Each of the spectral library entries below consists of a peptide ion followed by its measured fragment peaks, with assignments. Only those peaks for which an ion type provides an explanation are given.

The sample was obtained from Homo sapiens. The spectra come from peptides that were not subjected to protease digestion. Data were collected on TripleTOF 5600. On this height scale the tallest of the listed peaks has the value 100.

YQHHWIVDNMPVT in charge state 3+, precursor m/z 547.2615
Masse 104.055, Int. 29 = imm(M)
Masse 298.177, Int. 30 = y3-H2O
Masse 316.188, Int. 30 = y3
Masse 429.188, Int. 37 = b3
Masse 433.205, Int. 33 = b6^2
Masse 540.257, Int. 53 = b8^2
Masse 566.248, Int. 39 = b4
Masse 597.276, Int. 95 = b9^2
Masse 597.296, Int. 73 = y10-H2O^2
Masse 662.800, Int. 100 = b10^2
Masse 711.321, Int. 37 = b11^2
Masse 752.340, Int. 34 = b5
Masse 760.856, Int. 54 = b12^2
Masse 865.425, Int. 50 = b6
Masse 964.474, Int. 36 = b7
Masse 1193.546, Int. 60 = b9
Masse 1193.570, Int. 39 = y10-H2O
Masse 1324.593, Int. 37 = b10
How sure: 0.99

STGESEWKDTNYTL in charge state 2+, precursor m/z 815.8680
Masse 233.149, Int. 100 = y2
Masse 444.174, Int. 31 = b5-H2O
Masse 750.321, Int. 32 = b13^2
Masse 854.423, Int. 33 = y7
Masse 1040.498, Int. 44 = y8
Masse 1103.449, Int. 30 = b10-H2O
Masse 1121.496, Int. 50 = b10
Masse 1218.491, Int. 49 = b11-NH3
Masse 1235.519, Int. 87 = b11
Masse 1256.587, Int. 36 = y10
Masse 1380.573, Int. 27 = b12-H2O
Masse 1398.575, Int. 59 = b12
How sure: 0.99